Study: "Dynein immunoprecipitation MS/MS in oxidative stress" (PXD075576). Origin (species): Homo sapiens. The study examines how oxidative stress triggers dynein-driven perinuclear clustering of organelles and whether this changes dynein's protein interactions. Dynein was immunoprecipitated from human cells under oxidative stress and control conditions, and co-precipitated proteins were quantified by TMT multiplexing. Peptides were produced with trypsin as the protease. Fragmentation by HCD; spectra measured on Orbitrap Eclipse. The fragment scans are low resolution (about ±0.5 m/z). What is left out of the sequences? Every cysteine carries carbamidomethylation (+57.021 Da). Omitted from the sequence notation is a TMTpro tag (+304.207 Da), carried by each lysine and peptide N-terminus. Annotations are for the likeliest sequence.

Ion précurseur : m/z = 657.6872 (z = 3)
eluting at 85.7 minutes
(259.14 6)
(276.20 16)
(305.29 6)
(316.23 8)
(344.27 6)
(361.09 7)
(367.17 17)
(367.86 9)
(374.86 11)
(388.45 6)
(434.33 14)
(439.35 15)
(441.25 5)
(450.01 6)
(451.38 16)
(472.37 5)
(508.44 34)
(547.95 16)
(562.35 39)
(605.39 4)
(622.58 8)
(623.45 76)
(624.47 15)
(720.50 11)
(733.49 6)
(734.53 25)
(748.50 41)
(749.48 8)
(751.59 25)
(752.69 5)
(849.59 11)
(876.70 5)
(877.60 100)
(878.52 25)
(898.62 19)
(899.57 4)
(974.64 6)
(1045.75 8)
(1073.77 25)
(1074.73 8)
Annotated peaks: 374.86 -> b3 2+ | 434.33 -> b1 | 439.35 -> b4 2+ | 450.01 -> y5 2+ | 451.38 -> y1 | 508.44 -> y2 | 547.95 -> y7 2+ | 562.35 -> b2 | 605.39 -> y3-H2O | 623.45 -> y3 | 624.47 -> y3 iso1 | 720.50 -> a3 | 733.49 -> y4-H2O | 734.53 -> y4-NH3 | 748.50 -> b3 | 749.48 -> b3 iso1 | 751.59 -> y4 | 752.69 -> y4 iso1 | 849.59 -> a4 | 877.60 -> b4 | 878.52 -> b4 iso1 | 898.62 -> y5 | 899.57 -> y5 iso1 | 974.64 -> b5 | 1073.77 -> b6 | 1074.73 -> b6 iso1
Suggested sequence: EQWEPVFQN[Deamidated]GK
Probability: 99%
Also possible: none
PTMs: deamidation on N9 | Theoretical neutral mass: 1970.0395 Da | Error: +0.2 ppm | Explained intensity: 84% | Bond coverage: 10 of 10 | Source protein: Protein FRG1 (FRG1, Q14331) | Residues: 136-146 | Organism: Homo sapiens | Neutral mass: 1970.040 Da